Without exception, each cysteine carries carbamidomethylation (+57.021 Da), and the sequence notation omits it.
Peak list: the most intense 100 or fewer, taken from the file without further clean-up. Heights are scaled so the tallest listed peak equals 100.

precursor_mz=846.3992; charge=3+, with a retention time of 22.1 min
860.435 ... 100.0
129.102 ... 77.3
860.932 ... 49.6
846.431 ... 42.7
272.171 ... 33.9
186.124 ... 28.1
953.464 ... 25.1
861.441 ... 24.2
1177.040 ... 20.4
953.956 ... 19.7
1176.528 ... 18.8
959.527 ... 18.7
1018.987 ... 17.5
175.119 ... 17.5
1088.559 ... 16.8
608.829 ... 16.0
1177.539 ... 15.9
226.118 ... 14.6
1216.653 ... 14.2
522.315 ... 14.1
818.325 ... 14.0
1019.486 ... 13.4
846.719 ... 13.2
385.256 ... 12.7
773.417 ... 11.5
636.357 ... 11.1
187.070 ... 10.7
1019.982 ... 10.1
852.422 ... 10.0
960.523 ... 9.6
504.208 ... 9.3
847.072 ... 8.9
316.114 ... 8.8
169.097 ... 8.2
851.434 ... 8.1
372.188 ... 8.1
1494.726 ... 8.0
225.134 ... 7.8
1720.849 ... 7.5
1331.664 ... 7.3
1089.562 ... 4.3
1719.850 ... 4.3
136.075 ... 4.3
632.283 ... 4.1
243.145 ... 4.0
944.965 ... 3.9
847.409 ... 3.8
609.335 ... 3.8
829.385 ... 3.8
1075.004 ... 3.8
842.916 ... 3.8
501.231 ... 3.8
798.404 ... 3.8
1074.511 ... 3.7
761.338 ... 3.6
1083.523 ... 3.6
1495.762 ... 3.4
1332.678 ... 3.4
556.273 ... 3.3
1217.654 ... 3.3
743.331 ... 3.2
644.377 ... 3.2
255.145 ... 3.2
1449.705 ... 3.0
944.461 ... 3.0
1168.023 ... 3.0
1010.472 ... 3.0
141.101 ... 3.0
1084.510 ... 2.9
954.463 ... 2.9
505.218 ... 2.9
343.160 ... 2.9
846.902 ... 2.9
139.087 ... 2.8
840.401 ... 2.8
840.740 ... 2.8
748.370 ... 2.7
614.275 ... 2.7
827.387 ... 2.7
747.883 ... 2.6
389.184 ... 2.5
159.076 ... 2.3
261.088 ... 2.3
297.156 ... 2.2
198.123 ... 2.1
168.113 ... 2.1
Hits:
1. GKGEEMGEPQYDKEVSHNHLPR - 99%
Formula: C107H165N33O37S
Calculated mass: 2536.1765 Da
Error: -0.3 ppm
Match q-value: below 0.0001
Measured neutral mass: 2536.176 Da
Fragment assignments:
ion	m/z
y7	860.435
y2	272.171
b2	186.124
y16^2+	953.464
y7 isotope	861.441
y20^2+	1176.528
y8	959.527
y17^2+	1018.987
y1	175.119
y9	1088.559
y10^2+	608.829
b3-NH3	226.118
y10	1216.653
y4	522.315
b8	818.325
y17^2+ isotope	1019.486
y3	385.256
y6	773.417
y5	636.357
internal-GE	187.070
y17^2+ 2nd isotope	1019.982
y8 isotope	960.523
internal-PQYD	504.208
internal-GEE	316.114
b2-NH3	169.097
y14-H2O^2+	851.434
b4	372.188
y12	1494.726
b3-H2O	225.134
y14 isotope	1720.849
y11	1331.664
y9 isotope	1089.562
y14	1719.850
imm(Y)	136.075
b3	243.145
y16-NH3^2+	944.965
y10^2+ isotope	609.335
y18-H2O^2+ isotope	1075.004
b5	501.231
y18-H2O^2+	1074.511
y11 isotope	1332.678
y10 isotope	1217.654
y2-NH3	255.145
y16-H2O^2+	944.461
y20-NH3^2+	1168.023
y17-NH3^2+	1010.472
parent-H2O^3+	840.401
parent-H2O^3+ isotope	840.740
y21^3+	827.387
y12^2+	747.883
internal-PQY	389.184
internal-GE-CO	159.076
internal-EM	261.088
b2-H2O	168.113

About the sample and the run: Sampled organism(s): Arabidopsis thaliana. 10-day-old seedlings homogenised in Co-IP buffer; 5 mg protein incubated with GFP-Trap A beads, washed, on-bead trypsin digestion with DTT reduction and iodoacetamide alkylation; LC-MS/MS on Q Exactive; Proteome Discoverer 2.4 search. Conditions of this sample: material: seedlings; genotype: expressing LTi6b-GFP; treatment: control bait LTi6b-GFP; time: 10 days old; extract: GFP-Trap immunoprecipitation, on-bead trypsin digest. enzyme=trypsin. Acquired on Q Exactive with HCD.